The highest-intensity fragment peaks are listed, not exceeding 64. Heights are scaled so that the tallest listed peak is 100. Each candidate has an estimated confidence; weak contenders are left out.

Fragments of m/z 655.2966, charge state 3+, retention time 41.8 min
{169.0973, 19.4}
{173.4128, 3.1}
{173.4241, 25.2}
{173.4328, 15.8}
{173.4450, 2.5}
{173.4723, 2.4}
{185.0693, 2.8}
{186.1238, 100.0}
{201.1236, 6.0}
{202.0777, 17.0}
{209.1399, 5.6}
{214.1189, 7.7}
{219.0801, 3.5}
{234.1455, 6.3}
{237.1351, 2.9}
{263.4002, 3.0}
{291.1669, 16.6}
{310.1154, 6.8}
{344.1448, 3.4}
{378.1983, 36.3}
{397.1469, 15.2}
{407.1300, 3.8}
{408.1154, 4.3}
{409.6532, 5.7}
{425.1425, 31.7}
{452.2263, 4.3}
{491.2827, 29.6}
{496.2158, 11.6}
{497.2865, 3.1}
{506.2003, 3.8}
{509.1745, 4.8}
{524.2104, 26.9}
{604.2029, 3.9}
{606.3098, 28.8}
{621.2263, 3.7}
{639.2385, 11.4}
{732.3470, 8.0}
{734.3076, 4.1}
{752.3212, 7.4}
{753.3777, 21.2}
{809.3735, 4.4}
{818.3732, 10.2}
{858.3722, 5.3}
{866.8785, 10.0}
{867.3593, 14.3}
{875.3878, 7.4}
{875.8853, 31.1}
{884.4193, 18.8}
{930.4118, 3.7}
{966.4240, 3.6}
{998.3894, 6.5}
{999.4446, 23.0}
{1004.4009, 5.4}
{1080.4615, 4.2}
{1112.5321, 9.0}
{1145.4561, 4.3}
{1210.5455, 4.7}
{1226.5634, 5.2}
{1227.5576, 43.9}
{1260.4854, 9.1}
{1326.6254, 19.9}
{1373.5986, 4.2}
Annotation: [(234.1455, "y_2 +SK"), (291.1669, "y_3 +G"), (378.1983, "y_4 +S"), (491.2827, "y_5 +I"), (606.3098, "y_6 +D"), (753.3777, "y_7 +F"), (884.4193, "y_8 +M"), (999.4446, "y_9 +D"), (1112.5321, "y_10 +L"), (1227.5576, "y_11 +N(deam)"), (1326.6254, "y_12 +V"), (732.3470, "y_13²⁺ +H"), (818.3732, "y_15²⁺ +GD"), (875.8853, "y_16²⁺ +D"), (214.1189, "b_2 +NV"), (1080.4615, "b_10"), (866.8785, "y_16-H2O²⁺"), (621.2263, "b_6-NH3"), (186.1238, "a_2"), (201.1236, "int. IS"), (209.1399, "int. HV-CO"), (237.1351, "int. HV"), (310.1154, "int. GDH"), (344.1448, "int. N(deam)LD"), (425.1425, "int. DGDH"), (509.1745, "int. DMFD")]
Call: NVDGDHVN(deam)LDMFDISGSK, probability 90%
Calculated monoisotopic mass: 1962.8629 Da
Precursor mass error: +2.6 ppm
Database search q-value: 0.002
Protein: Calcium-transporting ATPase (atp2a1l, A0A1S3NFL1)
Species: Salmo salar

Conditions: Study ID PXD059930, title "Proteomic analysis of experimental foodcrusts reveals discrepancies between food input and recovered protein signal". Foodcrust extracted in 6 M GuHCl, reduced/alkylated (TCEP/CAA), SP3 bead clean-up, trypsin digestion, C18 ZipTip desalting; nanoLC C18 on Orbitrap Fusion, positive mode DDA top12, HCD. Proteins were subjected to digestion with trypsin. MS instrument: Orbitrap Fusion | fragmentation: HCD.